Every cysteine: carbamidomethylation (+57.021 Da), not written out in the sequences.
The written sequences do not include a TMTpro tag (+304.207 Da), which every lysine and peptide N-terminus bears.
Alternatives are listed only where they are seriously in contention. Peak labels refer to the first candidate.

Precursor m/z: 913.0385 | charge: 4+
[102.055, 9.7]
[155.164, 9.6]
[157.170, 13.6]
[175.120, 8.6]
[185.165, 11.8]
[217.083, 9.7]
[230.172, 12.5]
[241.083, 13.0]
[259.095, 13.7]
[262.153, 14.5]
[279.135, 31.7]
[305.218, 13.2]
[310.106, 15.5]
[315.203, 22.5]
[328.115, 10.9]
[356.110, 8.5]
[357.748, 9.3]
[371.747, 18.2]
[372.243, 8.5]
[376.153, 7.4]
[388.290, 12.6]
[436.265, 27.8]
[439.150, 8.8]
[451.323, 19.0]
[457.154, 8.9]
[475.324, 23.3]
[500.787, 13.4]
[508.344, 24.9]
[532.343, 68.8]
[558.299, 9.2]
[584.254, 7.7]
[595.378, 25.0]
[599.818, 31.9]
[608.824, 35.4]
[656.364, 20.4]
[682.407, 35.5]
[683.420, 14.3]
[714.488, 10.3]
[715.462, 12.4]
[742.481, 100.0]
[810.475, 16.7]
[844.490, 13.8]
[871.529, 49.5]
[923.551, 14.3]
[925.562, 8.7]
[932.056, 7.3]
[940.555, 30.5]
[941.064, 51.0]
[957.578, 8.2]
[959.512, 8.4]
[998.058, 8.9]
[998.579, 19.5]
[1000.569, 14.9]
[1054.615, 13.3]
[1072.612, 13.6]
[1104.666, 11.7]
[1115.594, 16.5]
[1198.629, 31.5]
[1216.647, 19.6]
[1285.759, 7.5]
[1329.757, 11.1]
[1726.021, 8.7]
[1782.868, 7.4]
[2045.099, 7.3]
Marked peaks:
* 451.323 = y1
* 508.344 = y2
* 595.378 = y3
* 682.407 = y4
* 810.475 = y5
* 923.551 = y6
* 940.555 = y12^2
* 1054.615 = y14^2
* 475.324 = b2
* 532.343 = b3
* 742.481 = b5
* 871.529 = b6
* 1000.569 = b7
* 1115.594 = b8
* 1216.647 = b9
* 932.056 = y12-NH3^2
* 1198.629 = b9-H2O
* 714.488 = a5
* 217.083 = int DT
* 241.083 = int EE-H2O
* 259.095 = int EE
* 844.490 = int PNKAE
* 957.578 = int PNKAEI
* 102.055 = immonium E
* 305.218 = whole tag
* 941.064 = y12^2+i
Suggested sequence: GLGPIEEDTILVIDPNKAEILQSSGK [very likely]
Explained intensity: 56% | Bond coverage: 15 of 25 | From protein: Peptidyl-glycine alpha-amidating monooxygenase (Pam, P97467) | Location: 553-578 | Organism: Mus musculus

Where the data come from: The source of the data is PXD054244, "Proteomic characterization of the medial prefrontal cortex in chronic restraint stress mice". Organism(s): Mus musculus. Experimental condition: material: medial prefrontal cortex. Digestion was done with trypsin. Acquisition instrument: Orbitrap Fusion Lumos.